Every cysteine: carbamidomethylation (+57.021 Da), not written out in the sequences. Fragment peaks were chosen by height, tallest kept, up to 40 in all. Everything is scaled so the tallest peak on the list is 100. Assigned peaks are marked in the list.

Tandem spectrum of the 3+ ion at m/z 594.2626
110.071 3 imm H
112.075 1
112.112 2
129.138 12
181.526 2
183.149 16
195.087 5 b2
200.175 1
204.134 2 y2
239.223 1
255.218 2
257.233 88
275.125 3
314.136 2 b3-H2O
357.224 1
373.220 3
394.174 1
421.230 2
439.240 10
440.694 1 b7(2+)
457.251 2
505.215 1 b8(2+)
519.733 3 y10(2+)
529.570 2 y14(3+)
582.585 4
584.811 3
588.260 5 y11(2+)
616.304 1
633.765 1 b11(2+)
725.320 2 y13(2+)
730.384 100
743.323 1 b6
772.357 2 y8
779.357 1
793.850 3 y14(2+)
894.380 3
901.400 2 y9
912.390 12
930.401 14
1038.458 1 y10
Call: GHHHHHHEAADSSHGK (90%)
Chemical formula: C73H101N31O23
Precursor error: -1.5 ppm
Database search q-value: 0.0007
Measured neutral mass: 1779.766 Da
Stretches of unproven order: G1-H2, A9-D11, S12-H14, G15-K16

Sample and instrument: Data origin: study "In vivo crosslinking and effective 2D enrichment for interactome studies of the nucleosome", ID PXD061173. This sample is of Homo sapiens origin. Recorded for this sample: strain: K562; material: whole cells; treatment: in vivo crosslinking with DSBSO; dose: 2 mM DSBSO; extract: DBCO bead affinity enrichment of crosslinked peptides, size exclusion fractionation; fraction: SEC fraction 9. Cleavage enzyme: trypsin. The instrument in this experiment was Orbitrap Eclipse; ions were fragmented by HCD.